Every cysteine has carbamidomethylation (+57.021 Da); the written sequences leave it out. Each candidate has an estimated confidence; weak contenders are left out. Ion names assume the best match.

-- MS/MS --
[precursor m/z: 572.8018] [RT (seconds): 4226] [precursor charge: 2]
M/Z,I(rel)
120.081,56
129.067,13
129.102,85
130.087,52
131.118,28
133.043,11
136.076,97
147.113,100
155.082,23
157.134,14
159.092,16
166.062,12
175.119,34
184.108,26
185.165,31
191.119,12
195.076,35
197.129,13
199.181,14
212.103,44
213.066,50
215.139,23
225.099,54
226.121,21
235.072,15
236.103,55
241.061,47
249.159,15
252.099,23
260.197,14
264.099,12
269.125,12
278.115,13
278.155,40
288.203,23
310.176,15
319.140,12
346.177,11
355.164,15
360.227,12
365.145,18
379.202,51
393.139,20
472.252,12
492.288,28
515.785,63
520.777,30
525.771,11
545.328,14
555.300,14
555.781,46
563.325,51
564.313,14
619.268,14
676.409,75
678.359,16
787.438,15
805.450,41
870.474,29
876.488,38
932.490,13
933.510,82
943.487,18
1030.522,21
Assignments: [(147.11, "y1"), (278.16, "y2"), (379.20, "y3"), (492.29, "y4"), (563.33, "y5"), (676.41, "y6"), (805.45, "y7"), (876.49, "y8"), (933.51, "y9"), (515.79, "y10²⁺"), (212.10, "b2"), (269.13, "b3"), (129.10, "y1-H2O"), (130.09, "y1-NH3"), (787.44, "y7-H2O"), (195.08, "b2-NH3"), (252.10, "b3-NH3"), (184.11, "a2"), (129.07, "internal GA"), (155.08, "internal PG"), (197.13, "internal LT-H2O"), (215.14, "internal LT"), (226.12, "internal PGA"), (355.16, "internal PGAE")]
Sequence: NPGAELALTMK, probability 90%
PTMs: none; Calculated monoisotopic mass: 1143.5958 Da; Error: -5.9 ppm; Explained intensity: 50%; Cleavages seen: 10 of 10; Protein match: Multiple inositol polyphosphate phosphatase 1 (A0A8R2AR02); Organism: Bombyx mori; Observed mass: 1143.589 Da

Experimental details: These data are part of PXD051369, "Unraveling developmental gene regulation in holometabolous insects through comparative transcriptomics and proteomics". Organism of origin: Bombyx mori. Conditions of this sample: material: whole animal; time: pupa, day 3 post-pupation; stage: pupa. Digest: trypsin. Acquisition: HCD on Orbitrap Exploris 480.